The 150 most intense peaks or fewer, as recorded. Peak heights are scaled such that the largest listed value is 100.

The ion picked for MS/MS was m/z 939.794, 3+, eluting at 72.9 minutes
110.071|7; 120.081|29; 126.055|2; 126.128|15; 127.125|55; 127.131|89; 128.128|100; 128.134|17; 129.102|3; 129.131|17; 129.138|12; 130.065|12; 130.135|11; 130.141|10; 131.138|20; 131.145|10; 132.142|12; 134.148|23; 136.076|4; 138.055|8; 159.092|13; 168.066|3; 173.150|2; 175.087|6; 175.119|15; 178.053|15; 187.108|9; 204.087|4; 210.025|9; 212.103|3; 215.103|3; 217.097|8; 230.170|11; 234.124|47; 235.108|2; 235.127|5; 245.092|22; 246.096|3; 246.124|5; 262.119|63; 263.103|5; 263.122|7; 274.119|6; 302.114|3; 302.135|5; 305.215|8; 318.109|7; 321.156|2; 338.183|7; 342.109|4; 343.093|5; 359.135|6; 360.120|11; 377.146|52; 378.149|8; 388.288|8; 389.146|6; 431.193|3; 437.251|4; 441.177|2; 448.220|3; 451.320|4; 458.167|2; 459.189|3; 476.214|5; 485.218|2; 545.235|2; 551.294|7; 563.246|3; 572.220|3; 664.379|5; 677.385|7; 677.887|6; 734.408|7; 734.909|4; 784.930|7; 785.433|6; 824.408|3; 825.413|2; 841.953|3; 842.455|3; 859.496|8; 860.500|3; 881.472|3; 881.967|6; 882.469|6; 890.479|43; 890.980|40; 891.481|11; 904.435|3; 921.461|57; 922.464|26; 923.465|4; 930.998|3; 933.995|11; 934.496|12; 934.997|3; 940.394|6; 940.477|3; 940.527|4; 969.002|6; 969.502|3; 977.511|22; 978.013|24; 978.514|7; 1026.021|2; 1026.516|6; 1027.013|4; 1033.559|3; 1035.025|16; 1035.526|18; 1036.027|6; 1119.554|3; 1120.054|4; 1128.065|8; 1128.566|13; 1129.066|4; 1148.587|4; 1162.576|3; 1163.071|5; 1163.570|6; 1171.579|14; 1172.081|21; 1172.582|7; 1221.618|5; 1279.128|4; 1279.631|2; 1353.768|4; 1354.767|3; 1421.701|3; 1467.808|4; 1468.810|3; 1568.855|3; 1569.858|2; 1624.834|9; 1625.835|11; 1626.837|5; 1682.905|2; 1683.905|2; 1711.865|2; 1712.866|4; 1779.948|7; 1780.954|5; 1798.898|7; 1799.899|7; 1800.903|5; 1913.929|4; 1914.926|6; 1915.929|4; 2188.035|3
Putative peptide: NFDVSWDSSPNTNK[TMTpro]PC[Carbamidomethyl]LNVYR, probability 99%
Modifications: a TMTpro tag on K14 and carbamidomethylation on C16; Calculated monoisotopic mass: 2816.3513 Da; Bonds covered: 19 of 20; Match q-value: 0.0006; Protein: Mast cell carboxypeptidase A (Cpa3, P15089); Measured neutral mass: 2816.360 Da; Order taken from the database: N1-F2
Assigned peaks:
- 120.08: imm F
- 126.13: reporter ion
- 127.13: reporter ion
- 127.13: reporter ion
- 128.13: reporter ion
- 128.13: reporter ion
- 129.13: reporter ion
- 129.14: reporter ion
- 130.14: reporter ion
- 130.14: reporter ion
- 131.14: reporter ion
- 131.15: reporter ion
- 132.14: reporter ion
- 134.15: reporter ion
- 136.08: imm Y
- 159.09: imm W
- 175.12: y1
- 187.11: int(VS)
- 212.10: int(PN)
- 215.10: int(DV)
- 234.12: a2
- 235.11: int(FD-CO)
- 235.13: a2 M+1
- 245.09: b2-NH3
- 246.10: b2-NH3 M+1
- 246.12: int(SW-CO)
- 262.12: b2
- 263.10: int(FD)
- 263.12: b2 M+1
- 274.12: int(SW)
- 302.11: int(WD)
- 302.14: int(DVS)
- 305.22: whole tag
- 321.16: y2-NH3
- 338.18: y2
- 359.14: b3-H2O
- 360.12: b3-NH3
- 377.15: b3
- 378.15: b3 M+1
- 389.15: int(SWD)
- 437.25: y3
- 448.22: a4
- 459.19: b4-NH3
- 476.21: b4
- 485.22: int(PC[Carbamidomethyl]LN)
- 545.24: b5-H2O
- 551.29: y4
- 563.25: b5
- 664.38: y5
- 677.39: y8^2+
- 677.89: y8^2+ M+1
- 734.41: y9^2+
- 734.91: y9^2+ M+1
- 784.93: y10^2+
- 785.43: y10^2+ M+1
- 824.41: y6
- 825.41: y6 M+1
- 841.95: y11^2+
- 842.46: y11^2+ M+1
- 859.50: int(PNTNK[TMTpro])
- 860.50: int(PNTNK[TMTpro]) M+1
- 881.47: y12-H2O^2+
- 881.97: y12-NH3^2+
- 882.47: y12-NH3^2+ M+1
- 890.48: y12^2+
- 890.98: y12^2+ M+1
- 891.48: y12^2+ M+2
- 904.44: y7-NH3
- 921.46: y7
- 922.46: y7 M+1
- 923.47: y7 M+2
- 934.00: y13^2+
- 934.50: y13^2+ M+1
- 935.00: y13^2+ M+2
- 969.00: y14-NH3^2+
- 969.50: y14-NH3^2+ M+1
- 977.51: y14^2+
- 978.01: y14^2+ M+1
- 978.51: y14^2+ M+2
- 1026.02: y15-H2O^2+
- 1026.52: y15-NH3^2+
- 1027.01: y15-NH3^2+ M+1
- 1035.03: y15^2+
- 1035.53: y15^2+ M+1
- 1036.03: y15^2+ M+2
- 1119.55: y16-NH3^2+
- 1120.05: y16-NH3^2+ M+1
- 1128.07: y16^2+
- 1128.57: y16^2+ M+1
- 1129.07: y16^2+ M+2
- 1162.58: y17-H2O^2+
- 1163.07: y17-NH3^2+
- 1163.57: y17-NH3^2+ M+1
- 1171.58: y17^2+
- 1172.08: y17^2+ M+1
- 1172.58: y17^2+ M+2
- 1353.77: y8
- 1354.77: y8 M+1
- 1467.81: y9
- 1468.81: y9 M+1
- 1568.86: y10
- 1569.86: y10 M+1
- 1682.91: y11
- 1683.91: y11 M+1
- 1779.95: y12
- 1780.95: y12 M+1

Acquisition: The study's record names Acyrthosiphon pisum and Mus musculus. Proteins were subjected to digestion with trypsin. Acquired with HCD fragmentation.